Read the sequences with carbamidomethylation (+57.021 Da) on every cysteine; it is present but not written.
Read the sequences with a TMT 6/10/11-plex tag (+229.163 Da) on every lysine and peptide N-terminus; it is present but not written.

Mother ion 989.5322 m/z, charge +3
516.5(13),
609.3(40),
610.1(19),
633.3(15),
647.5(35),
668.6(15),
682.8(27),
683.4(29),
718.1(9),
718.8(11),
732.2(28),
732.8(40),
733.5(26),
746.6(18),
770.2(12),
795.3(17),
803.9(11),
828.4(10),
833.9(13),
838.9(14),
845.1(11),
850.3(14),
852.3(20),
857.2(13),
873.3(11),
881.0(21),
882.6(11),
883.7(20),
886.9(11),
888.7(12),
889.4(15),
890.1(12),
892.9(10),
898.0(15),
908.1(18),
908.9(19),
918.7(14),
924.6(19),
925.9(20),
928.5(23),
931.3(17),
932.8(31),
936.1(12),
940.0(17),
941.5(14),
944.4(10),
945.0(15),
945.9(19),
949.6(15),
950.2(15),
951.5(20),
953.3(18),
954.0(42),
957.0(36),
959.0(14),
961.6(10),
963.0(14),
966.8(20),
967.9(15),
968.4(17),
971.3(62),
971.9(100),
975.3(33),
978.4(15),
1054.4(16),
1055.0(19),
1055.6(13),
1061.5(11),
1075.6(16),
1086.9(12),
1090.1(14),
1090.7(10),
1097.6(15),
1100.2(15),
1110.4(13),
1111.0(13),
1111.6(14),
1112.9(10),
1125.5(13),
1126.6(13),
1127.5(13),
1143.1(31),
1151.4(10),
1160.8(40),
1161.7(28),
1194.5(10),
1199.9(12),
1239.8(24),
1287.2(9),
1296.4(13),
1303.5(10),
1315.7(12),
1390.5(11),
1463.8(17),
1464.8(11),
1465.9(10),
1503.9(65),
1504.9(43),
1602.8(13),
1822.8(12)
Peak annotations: 647.5 y4 | 746.6 y5 | 1503.9 y12 | 1602.8 y13 | 1086.9 y18 2+ | 795.3 b5 | 516.5 b7 2+ | 609.3 b9 2+ | 1463.8 b11 | 732.8 b11 2+ | 1111.0 b18 2+ | 1160.8 b19 2+ | 1239.8 b21 2+ | 1296.4 b22 2+ | 932.8 b6 or y15 2+ | 1464.8 b11 13C | 1504.9 y12 13C
Putative peptide: AYLFAHVADFVPSEESDLVGTLK - 0.99
PTMs: only the fixed ones
Calculated mass: 2965.5843 Da
Precursor mass error: -3.2 ppm
Share of listed intensity explained: 23%
Backbone bonds with an ion: 9 of 22
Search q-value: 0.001
Protein match: Pre-rRNA-processing protein TSR1 homolog (Tsr1, Q5SWD9)
Protein's organism: Mus musculus
Residues the ladder does not order: A1-A5, H6-V7, A8-D9, P12-L18, G20-T21

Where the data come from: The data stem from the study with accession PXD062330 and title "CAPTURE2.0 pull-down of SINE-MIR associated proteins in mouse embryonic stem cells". The analysed material came from Mus musculus. The protease used was trypsin. The instrument was Orbitrap Eclipse, and the fragmentation method was CID. Fragment masses are of low resolution, good to about 0.5 m/z.